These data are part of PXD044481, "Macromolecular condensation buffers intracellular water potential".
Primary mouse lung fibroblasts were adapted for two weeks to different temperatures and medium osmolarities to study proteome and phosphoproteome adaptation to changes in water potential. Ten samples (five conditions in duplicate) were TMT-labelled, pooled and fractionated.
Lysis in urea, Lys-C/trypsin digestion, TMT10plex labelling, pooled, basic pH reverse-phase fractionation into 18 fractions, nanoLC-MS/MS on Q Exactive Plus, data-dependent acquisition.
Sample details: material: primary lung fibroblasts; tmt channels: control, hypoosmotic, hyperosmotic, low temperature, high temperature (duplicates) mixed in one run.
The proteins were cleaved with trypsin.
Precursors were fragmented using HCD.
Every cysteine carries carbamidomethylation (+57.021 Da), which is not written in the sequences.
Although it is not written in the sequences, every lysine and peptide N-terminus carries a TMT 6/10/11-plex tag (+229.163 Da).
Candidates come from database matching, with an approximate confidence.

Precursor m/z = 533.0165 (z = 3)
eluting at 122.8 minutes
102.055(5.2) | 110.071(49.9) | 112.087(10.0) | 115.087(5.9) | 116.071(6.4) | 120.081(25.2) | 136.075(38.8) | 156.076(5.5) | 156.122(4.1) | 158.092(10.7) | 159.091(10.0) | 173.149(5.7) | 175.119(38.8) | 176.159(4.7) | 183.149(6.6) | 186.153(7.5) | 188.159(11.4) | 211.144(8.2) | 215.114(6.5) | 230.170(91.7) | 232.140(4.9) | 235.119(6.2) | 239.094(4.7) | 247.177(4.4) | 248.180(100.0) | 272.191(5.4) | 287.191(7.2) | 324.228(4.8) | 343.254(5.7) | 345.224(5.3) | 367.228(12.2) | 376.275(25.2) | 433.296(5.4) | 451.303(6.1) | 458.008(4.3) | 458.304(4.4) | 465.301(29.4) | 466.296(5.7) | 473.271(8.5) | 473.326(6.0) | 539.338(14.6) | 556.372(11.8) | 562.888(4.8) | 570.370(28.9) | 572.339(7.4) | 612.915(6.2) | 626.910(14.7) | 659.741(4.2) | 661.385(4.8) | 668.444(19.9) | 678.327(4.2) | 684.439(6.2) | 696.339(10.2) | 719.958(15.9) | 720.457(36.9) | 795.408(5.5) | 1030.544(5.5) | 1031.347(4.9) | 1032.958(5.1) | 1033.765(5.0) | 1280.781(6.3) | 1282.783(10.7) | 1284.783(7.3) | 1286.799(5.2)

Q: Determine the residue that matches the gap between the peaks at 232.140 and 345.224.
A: The spacing comes out at 113.084. That corresponds to leucine or isoleucine (L/I), residue mass 113.084.

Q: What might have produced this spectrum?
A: GWVKPIIIGR
Assignment confidence: 0.99

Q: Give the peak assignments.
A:
* 112.087 = immonium R-NH3
* 158.092 = y1-NH3
* 159.091 = immonium W
* 175.119 = y1
* 215.114 = y2-NH3
* 230.170 = whole tag
* 232.140 = y2
* 287.191 = b1
* 324.228 = internal PII
* 345.224 = y3
* 458.304 = y4
* 465.301 = b4^2+
* 473.271 = b2
* 562.888 = y8^2+
* 570.370 = b6^2+
* 572.339 = b3
* 626.910 = b7^2+
* 668.444 = y6

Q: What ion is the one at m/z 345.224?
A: Peak at m/z 345.224, assigned y3: the last 3 residues (IGR), charge 1+.

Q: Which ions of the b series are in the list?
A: b1, b2, b3, b4, b6 and b7.

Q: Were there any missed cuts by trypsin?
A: None were missed.

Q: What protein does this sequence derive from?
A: Isocitrate dehydrogenase [NADP] cytoplasmic (Idh1, O88844), residues 123 to 132.